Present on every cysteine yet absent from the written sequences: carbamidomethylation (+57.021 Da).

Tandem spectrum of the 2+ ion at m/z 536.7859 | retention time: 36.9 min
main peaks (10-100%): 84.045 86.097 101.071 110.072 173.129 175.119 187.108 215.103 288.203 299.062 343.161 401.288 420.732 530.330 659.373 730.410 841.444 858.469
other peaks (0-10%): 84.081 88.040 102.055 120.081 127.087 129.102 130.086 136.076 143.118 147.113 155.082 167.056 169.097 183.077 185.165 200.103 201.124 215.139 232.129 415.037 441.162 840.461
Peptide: DVQAEEILR (confidence 0.99)
Mods: none; Precursor error: +1.1 ppm; Bond coverage: 7 of 8; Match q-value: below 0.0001; Source protein: Pilus assembly protein FimV (fimV, Q0K8H2); Neutral mass: 1071.557 Da; Residues whose order the peaks leave open: D1-V2
Ion assignments:
- 84.045: immonium E-H2O
- 86.097: immonium L/I
- 88.040: a1
- 101.071: immonium Q
- 102.055: immonium E
- 175.119: y1
- 187.108: a2
- 200.103: int. QA
- 215.103: b2
- 288.203: y2
- 343.161: b3
- 401.288: y3
- 420.732: y7-H2O^2
- 530.330: y4
- 659.373: y5
- 730.410: y6
- 840.461: y7-H2O
- 841.444: y7-NH3
- 858.469: y7

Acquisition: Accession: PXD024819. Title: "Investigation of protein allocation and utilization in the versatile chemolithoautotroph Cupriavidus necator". Sampled organism(s): Cupriavidus necator H16. Conditions of this sample: strain: H16 (DSM 428); genome: GCA_000009285.2; material: whole cells; setting: chemostat steady state; medium: minimal medium, ammonium limitation (fructose carbon source); dilution rate: 0.25 per hour. Digestion protease: trypsin. Precursors were fragmented using HCD; instrument: Q Exactive HF.